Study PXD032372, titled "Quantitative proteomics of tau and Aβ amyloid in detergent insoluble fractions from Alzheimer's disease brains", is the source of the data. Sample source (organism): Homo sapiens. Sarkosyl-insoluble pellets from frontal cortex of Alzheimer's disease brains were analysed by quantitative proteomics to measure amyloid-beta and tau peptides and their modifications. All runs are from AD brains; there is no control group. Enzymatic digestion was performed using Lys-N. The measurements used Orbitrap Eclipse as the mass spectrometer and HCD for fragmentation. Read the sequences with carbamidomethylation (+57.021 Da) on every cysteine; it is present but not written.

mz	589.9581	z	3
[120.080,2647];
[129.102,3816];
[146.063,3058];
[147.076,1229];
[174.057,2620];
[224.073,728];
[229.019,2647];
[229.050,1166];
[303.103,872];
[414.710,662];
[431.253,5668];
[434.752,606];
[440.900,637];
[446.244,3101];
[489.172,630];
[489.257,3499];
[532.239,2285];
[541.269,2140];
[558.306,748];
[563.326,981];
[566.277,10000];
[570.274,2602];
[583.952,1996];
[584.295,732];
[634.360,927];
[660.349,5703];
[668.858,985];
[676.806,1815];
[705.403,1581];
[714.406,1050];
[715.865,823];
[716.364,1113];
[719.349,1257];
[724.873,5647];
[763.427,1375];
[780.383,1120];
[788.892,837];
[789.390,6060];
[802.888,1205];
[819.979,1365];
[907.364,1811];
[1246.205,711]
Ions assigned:
m/z 789.390: y14-NH3++
m/z 660.349: y12-NH3++
m/z 431.253: y8++
m/z 724.873: y13-NH3++
m/z 489.257: y13+++
m/z 446.244: y12+++
m/z 146.063: a1+
m/z 120.080: imm(F)
m/z 174.057: b1+
m/z 532.239: b8++
m/z 583.952: parent-H2O+++
m/z 676.806: b11++
m/z 907.364: b7+
m/z 705.403: y7+
m/z 147.076: y2+
m/z 802.888: b13-NH3++
m/z 668.858: y12++
m/z 563.326: y5+
m/z 634.360: y6+
m/z 303.103: b2+
m/z 788.892: y14-H2O++
m/z 558.306: y10-NH3++
m/z 489.172: b4+
Sequence: (+42.01)-MEEGFRDRAAFIRGA (99%)
Theoretical neutral mass: 1766.8522 Da | Error: +0.1 ppm | Bonds covered: 10 of 14 | Observed mass: 1766.852 Da